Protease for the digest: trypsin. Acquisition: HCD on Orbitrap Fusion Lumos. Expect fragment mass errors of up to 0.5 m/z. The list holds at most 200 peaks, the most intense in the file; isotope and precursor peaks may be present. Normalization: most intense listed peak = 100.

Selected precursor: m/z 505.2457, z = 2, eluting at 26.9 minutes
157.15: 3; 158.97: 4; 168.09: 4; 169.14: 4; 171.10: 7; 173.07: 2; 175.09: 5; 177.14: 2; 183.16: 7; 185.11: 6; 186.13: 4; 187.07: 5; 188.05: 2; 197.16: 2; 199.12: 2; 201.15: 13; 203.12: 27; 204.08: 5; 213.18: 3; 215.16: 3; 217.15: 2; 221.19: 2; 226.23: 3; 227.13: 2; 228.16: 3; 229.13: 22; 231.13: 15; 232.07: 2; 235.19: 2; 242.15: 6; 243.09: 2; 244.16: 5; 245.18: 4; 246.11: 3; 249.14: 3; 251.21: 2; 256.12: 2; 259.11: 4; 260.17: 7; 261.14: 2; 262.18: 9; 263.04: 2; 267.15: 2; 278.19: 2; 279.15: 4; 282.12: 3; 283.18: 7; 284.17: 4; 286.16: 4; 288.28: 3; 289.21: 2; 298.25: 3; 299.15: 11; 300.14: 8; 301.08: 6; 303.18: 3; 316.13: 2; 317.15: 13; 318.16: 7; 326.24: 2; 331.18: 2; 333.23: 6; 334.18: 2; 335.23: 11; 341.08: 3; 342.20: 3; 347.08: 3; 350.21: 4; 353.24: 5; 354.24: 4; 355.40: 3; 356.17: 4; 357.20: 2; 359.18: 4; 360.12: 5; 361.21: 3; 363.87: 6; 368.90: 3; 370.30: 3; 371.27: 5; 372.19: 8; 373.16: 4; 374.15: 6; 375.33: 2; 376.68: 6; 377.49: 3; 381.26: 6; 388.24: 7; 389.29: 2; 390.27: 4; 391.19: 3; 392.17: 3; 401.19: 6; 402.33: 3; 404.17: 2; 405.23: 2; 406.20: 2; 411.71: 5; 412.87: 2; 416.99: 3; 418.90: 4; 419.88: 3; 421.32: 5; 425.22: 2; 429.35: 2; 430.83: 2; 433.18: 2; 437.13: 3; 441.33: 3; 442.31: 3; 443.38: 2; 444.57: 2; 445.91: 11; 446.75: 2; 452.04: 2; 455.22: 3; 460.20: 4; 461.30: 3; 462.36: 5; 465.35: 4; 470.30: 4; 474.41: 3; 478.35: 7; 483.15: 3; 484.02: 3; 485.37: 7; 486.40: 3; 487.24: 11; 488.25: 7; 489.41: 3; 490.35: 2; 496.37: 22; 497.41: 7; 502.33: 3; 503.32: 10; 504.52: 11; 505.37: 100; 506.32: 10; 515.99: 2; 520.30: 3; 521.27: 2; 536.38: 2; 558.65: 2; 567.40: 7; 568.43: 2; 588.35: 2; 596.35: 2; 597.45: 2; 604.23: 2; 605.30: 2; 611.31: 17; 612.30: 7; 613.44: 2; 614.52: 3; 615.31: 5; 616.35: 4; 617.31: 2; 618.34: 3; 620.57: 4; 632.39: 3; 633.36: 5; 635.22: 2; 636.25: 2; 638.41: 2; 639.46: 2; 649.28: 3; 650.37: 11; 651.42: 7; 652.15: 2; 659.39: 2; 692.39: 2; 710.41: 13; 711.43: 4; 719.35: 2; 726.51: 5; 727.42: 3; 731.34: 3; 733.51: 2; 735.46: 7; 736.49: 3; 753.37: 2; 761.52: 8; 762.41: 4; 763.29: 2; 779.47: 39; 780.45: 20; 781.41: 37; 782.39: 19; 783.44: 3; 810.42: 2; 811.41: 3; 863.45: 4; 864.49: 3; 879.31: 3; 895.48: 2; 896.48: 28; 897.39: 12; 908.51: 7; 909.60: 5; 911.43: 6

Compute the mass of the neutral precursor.
Result 1008.477 Da; calc: (m/z − 1.00728) × 2.

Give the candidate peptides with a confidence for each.
LDAVDYADK
Posterior probability: 99%

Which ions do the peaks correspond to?
y2 +DK (262.18), y3 +A (333.23), y5 +DY (611.31), y6 +V (710.41), y7 +A (781.41), y8 +D (896.48), b2 +LD (229.13), b8 (863.45), y2-H2O (244.16), y6-H2O (692.39), b4-H2O (381.26), b6-H2O (659.39), a2 (201.15), y5 iso1 (612.30), y6 iso1 (711.43), y7 iso1 (782.39), b8 iso1 (864.49), y8 iso1 (897.39)

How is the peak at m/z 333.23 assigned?
m/z 333.23 is identified as y3, representing the last 3 residues (ADK), charge 1+.

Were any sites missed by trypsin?
The peptide contains none.

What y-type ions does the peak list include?
y2, y3, y5, y6, y7 and y8.